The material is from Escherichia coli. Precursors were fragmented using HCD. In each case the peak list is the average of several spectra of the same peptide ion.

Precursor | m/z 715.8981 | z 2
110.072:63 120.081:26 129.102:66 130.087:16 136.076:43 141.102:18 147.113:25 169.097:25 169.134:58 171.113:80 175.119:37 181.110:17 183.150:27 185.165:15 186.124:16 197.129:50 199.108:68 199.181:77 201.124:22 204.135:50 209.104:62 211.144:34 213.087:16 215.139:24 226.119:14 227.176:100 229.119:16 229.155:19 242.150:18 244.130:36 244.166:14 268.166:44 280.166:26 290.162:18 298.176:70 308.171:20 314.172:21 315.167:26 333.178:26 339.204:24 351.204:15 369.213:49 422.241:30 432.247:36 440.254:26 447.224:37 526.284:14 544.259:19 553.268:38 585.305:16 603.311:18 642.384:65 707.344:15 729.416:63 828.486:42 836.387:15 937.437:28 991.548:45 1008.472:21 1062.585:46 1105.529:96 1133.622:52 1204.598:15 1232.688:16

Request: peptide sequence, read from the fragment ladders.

Precursor m/z 715.8981, charge 2+, neutral mass 1429.782 Da.

y series, C-terminal end first, starting from the mass of water plus a proton (19.018):
y1 147.113: +128.095 = K
y2 204.135: +57.022 = G
y3 333.178: +129.043 = E
y4 432.247: +99.069 = V
y6 642.384: +210.137 = a gap that fits L/I + P (order open)
y7 729.416: +87.032 = S
y8 828.486: +99.070 = V
y9 991.548: +163.062 = Y
y10 1062.585: +71.037 = A
y11 1133.622: +71.037 = A
y12 1232.688: +99.066 = V
What is left from the last y ion to MH+: 198.10 = a gap that fits P + T (order open)

b series, N-terminal residue first, counted from a proton (1.007):
b2 199.108: +198.101 = a gap that fits P + T (order open)
b3 298.176: +99.068 = V
b4 369.213: +71.037 = A
b5 440.254: +71.041 = A
b6 603.311: +163.057 = Y

These singly charged ions give only part of the sequence: [198.101 Da]VAAYVS[210.137 Da]VEGK.

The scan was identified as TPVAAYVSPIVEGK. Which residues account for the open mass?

- TP: calculated 198.100, observed 198.101
- PI: calculated 210.137, observed 210.137
The whole peptide comes to 1429.782 Da, against 1429.782 measured.

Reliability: near certain
Assigned peaks:
* 129.10 = y1-H2O
* 130.09 = y1-NH3
* 136.08 = immonium Y
* 147.11 = y1
* 169.13 = internal PV-CO
* 171.11 = a2
* 183.15 = internal PI-CO
* 186.12 = y2-H2O
* 197.13 = internal PV
* 199.11 = b2
* 201.12 = internal VE-CO
* 204.14 = y2
* 211.14 = internal PI
* 229.12 = internal VE
* 242.15 = internal VAA
* 268.17 = internal PVA
* 280.17 = b3-H2O
* 298.18 = b3
* 315.17 = y3-H2O
* 333.18 = y3
* 339.20 = internal PVAA
* 351.20 = b4-H2O
* 369.21 = b4
* 422.24 = b5-H2O
* 432.25 = y4
* 440.25 = b5
* 447.22 = internal YVSP
* 585.31 = b6-H2O
* 603.31 = b6
* 642.38 = y6
* 729.42 = y7
* 828.49 = y8
* 991.55 = y9
* 1062.59 = y10
* 1133.62 = y11
* 1232.69 = y12